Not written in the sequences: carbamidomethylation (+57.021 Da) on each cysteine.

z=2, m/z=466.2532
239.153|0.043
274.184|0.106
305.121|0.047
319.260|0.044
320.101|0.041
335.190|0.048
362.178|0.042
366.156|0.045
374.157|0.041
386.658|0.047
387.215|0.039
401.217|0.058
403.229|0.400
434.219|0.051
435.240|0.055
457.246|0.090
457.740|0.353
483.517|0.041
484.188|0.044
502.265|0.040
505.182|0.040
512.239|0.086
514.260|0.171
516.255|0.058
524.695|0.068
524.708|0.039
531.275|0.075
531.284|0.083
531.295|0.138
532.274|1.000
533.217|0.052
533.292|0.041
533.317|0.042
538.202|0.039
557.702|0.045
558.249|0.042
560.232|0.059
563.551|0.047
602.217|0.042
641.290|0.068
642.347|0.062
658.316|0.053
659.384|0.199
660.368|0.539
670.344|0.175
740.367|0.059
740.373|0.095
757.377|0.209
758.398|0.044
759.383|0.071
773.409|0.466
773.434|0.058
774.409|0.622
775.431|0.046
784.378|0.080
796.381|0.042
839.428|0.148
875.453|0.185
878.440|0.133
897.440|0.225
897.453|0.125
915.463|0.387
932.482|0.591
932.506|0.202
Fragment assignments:
| m/z | ion |
|---|---|
| 274.184 | y2 |
| 387.215 | y6^2 |
| 401.217 | b4 |
| 403.229 | y3 |
| 457.246 | precursor-18^2 |
| 457.740 | precursor-17^2 |
| 512.239 | b5-17 |
| 514.260 | y4-17 |
| 531.284 | y4 |
| 641.290 | b6-17 |
| 642.347 | y5-17 |
| 658.316 | b6 |
| 659.384 | y5 |
| 740.367 | b7-17 |
| 757.377 | b7 |
| 773.434 | y6 |
Possible peptides:
  GTNKQEVR	99%
Molecular formula: C37H66N14O14
Mass error: +3.8 ppm
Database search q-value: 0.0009
Residues the ladder does not order: G1-T2

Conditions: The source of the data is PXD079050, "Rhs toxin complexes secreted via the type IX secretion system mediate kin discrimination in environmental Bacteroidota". Organism: Chryseobacterium nematophagum. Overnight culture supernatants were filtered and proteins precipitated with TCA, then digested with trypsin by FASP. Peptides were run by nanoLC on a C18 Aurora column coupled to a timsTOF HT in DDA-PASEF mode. Recorded for this sample: material: culture supernatant (secreted proteins); genotype: wild type; time: overnight culture; extract: TCA precipitation. Enzyme: trypsin. Acquisition was done on timsTOF HT.